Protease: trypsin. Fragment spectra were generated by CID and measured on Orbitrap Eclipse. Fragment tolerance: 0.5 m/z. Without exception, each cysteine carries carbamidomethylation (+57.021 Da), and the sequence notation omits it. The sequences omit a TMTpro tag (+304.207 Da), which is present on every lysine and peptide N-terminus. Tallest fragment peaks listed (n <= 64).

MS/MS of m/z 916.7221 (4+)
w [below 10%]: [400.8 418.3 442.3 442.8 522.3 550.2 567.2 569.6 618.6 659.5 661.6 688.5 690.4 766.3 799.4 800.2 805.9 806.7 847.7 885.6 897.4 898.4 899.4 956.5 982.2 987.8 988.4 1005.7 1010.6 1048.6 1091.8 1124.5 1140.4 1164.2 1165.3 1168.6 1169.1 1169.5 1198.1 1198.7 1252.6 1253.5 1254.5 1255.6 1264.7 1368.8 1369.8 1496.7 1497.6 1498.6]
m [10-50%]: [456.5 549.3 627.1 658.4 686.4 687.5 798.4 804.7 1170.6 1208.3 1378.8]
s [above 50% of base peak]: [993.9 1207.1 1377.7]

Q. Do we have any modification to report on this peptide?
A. No.

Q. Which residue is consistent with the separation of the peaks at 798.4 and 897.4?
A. The two peaks differ by 99.0; this matches valine (V), residue mass 99.1.

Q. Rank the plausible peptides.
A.
- LMHPQPEDPAKESVQDENLVFEEFAR	0.99

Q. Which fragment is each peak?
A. 1207.1 -> y18++, 993.9 -> y23+++, 686.4 -> b3, 456.5 -> b5++, 627.1 -> b8++, 687.5 -> b3 isotope, 804.7 -> b16+++ or y18+++, 798.4 -> y6, 658.4 -> a3, 549.3 -> b2, 418.3 -> b1, 956.5 -> b20+++, 897.4 -> y7, 1124.5 -> y9, 799.4 -> y6 isotope, 550.2 -> b2 isotope, 1497.6 -> y12 isotope, 898.4 -> y7 isotope, 1496.7 -> y12, 1252.6 -> b8, 522.3 -> y4, 1010.6 -> y8

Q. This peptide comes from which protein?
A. S-arrestin (Sag, P20443), residues 356 to 381.

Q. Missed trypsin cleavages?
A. 1, after K11.